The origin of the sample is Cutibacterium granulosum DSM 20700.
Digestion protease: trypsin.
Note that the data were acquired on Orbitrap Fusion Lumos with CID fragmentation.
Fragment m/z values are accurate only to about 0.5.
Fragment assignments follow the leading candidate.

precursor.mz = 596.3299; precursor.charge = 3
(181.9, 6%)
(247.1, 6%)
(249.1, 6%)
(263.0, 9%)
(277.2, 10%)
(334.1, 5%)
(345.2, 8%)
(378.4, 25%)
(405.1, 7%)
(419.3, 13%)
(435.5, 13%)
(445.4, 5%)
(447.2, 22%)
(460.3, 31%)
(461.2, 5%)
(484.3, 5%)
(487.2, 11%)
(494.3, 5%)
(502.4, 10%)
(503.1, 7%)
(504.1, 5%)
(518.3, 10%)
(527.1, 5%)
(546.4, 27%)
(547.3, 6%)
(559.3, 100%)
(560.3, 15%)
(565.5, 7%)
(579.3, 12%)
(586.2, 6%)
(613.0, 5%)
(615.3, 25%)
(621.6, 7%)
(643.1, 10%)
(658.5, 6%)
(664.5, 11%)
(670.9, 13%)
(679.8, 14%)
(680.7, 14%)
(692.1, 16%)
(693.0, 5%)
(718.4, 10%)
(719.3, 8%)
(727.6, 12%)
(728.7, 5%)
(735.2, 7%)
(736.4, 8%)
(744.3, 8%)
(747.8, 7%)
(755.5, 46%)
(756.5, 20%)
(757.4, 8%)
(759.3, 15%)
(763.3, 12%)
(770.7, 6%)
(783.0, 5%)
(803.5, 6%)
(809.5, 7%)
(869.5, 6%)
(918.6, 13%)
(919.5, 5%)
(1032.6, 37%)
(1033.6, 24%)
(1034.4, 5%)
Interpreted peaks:
* 345.2 = y_3
* 460.3 = y_4
* 559.3 = y_5
* 658.5 = y_6
* 755.5 = y_7
* 378.4 = y_7 2+
* 869.5 = y_8
* 435.5 = y_8 2+
* 670.9 = y_13 2+
* 727.6 = y_14 2+
* 277.2 = b_2
* 334.1 = b_3
* 447.2 = b_4
* 546.4 = b_5
* 718.4 = b_7
* 918.6 = b_9
* 1032.6 = b_10
* 565.5 = b_11 2+
* 615.3 = b_12 2+
* 664.5 = b_13 2+
* 249.1 = a_2
* 461.2 = y_4 iso1
* 547.3 = b_5 iso1
* 560.3 = y_5 iso1
* 756.5 = y_7 iso1
* 919.5 = b_9 iso1
* 1033.6 = b_10 iso1
Candidate: IYGIVGDSLNPVVDAVR (99%)
PTMs: none
Molecular formula: C80H131N21O25
Calculated mass: 1785.9625 Da
Intensity explained: 63%
Bond coverage: 11 of 16
Neutral mass: 1785.968 Da